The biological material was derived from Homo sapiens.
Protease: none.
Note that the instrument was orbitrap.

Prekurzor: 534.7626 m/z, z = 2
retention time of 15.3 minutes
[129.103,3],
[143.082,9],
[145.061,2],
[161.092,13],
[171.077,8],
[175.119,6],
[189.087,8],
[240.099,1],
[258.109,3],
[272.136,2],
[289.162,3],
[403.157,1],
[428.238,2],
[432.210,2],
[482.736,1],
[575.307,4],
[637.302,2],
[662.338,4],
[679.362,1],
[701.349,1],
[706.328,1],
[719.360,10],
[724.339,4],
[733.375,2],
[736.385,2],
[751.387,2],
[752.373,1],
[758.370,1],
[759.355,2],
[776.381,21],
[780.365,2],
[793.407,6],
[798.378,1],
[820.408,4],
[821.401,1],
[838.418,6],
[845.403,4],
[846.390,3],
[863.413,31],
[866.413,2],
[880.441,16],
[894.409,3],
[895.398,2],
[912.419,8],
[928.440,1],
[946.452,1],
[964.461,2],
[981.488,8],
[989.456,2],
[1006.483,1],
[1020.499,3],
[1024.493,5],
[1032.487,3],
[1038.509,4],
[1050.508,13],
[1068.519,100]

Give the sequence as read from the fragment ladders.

Neutral precursor mass: 1067.511 Da, from m/z 534.7626 at charge 2+.

y ladder as read from the C-terminus, with water plus a proton (19.018) as the base:
y1 175.119: +156.101 = R
y2 289.162: +114.043 = N
y 679.362: +390.200 = a gap of unknown composition
y 736.385: +57.023 = G
y 793.407: +57.022 = G
y 880.441: +87.034 = S
y 981.488: +101.047 = T
Between the last y ion and the whole peptide (MH+): 87.03 = S

The b-ion series, read from the N-terminus, with a start of 1.007 (one proton):
b2 189.087: +188.080 = tentatively G + M, or S + T, order unknown
b 780.365: +591.278 = a gap of unknown composition
b 894.409: +114.044 = N
Last b ion to whole peptide (MH+, less water): 156.10 = R

Putting the steps together: STSGG(390.200 Da)NR. This is not a full sequence.

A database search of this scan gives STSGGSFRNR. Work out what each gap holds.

Gap 390.200 -> SFR (390.202)
Whole peptide: calculated 1067.511 Da, measured 1067.511.

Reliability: 99%
Labelled peaks: 1068.519 is p; 863.413 is y8-NH3; 776.381 is y7-NH3; 880.441 is y8; 161.092 is a2; 719.360 is y6-NH3; 189.087 is b2; 171.077 is b2-H2O; 981.488 is y9; 175.119 is y1; 793.407 is y7; 662.338 is y5-NH3; 575.307 is y4-NH3; 258.109 is b3-H2O; 894.409 is b9; 289.162 is y2; 736.385 is y6; 145.061 is int. SG; 866.413 is a9; 780.365 is b8; 428.238 is y3-NH3; 272.136 is y2-NH3; 432.210 is y8-NH3++; 964.461 is y9-NH3; 679.362 is y5; 752.373 is a8; 482.736 is y9-NH3++